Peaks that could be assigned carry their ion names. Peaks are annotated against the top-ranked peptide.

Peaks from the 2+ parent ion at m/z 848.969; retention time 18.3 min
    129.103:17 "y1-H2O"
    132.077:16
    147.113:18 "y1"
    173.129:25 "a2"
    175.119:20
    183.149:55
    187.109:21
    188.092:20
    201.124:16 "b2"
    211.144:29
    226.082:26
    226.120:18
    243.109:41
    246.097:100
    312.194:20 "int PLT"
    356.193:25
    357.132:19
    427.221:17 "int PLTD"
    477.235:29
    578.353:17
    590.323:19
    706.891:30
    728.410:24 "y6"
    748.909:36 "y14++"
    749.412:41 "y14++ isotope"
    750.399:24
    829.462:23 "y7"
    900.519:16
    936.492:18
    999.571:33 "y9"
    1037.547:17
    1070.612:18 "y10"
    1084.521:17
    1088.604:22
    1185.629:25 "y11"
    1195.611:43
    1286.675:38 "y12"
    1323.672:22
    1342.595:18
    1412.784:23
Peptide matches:
1) TVPLTDAGLTPYHAIK (confidence 99%)
PTMs: none
Elemental formula: C78H125N19O23
Calculated mass: 1695.9196 Da
Share of listed intensity explained: 33%
Bonds covered: 8 of 15
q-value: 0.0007

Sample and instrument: The peptides come from proteins digested with trypsin. Data were collected with HCD fragmentation on Q Exactive HF.